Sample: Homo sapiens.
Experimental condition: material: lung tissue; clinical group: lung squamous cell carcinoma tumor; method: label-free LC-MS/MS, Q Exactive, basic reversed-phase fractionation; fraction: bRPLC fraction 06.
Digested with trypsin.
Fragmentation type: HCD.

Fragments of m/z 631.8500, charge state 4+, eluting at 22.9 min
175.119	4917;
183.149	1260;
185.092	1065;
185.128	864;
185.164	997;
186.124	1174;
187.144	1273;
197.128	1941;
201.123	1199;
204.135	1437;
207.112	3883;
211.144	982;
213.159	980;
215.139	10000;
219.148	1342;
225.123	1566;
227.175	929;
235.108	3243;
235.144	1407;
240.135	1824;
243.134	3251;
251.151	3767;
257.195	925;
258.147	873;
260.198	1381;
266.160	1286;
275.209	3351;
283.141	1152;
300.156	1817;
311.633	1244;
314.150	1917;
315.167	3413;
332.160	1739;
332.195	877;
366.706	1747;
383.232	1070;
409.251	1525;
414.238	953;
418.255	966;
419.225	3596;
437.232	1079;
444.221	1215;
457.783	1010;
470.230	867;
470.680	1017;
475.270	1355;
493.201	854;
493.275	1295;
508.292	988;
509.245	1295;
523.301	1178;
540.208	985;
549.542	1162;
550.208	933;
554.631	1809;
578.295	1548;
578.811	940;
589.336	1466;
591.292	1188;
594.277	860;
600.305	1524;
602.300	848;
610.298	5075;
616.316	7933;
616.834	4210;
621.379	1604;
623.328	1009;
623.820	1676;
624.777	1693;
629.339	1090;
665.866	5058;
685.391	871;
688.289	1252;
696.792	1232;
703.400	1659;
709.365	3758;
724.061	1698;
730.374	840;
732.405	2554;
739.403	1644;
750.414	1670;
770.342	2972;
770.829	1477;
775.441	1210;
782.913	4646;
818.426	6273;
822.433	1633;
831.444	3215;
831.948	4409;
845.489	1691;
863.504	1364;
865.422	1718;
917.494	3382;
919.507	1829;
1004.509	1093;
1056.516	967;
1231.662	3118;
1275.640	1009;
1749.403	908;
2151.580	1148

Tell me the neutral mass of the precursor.
By the relation M = (m/z − 1.00728) × 4, M is 2523.371 Da.

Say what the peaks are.
y2	275.209
y6	703.400
y7	818.426
y8	917.494
y9++	523.301
y11	1231.662
y12++	665.866
y13++	739.403
y14++	782.913
y15++	831.444
y15+++	554.631
b2	243.134
b4	493.275
b5	621.379
b6	750.414
b7	863.504
y2-H2O	257.195
y6-H2O	685.391
y10-H2O++	578.811
y15-H2O++	822.433
b2-H2O	225.123
b4-H2O	475.270
b6-H2O	732.405
b6-H2O++	366.706
b7-H2O	845.489
a2	215.139
internal EGL	300.156
internal PSF-H2O	314.150
internal GEK	315.167
internal PSF	332.160
internal VGEK	414.238
internal LHKE	508.292
y15++ isotope	831.948

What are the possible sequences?
ELLHKELPSFVGEKVDEEGLKK
Probability correct: 99%
Likely co-fragmented peptide: KYDGYTSC[Carbamidomethyl]PLVTGYNR, 3+, precursor 631.97. Ions: y1 175.119, y4 509.245, y5 610.298, y6 709.365, y8 919.507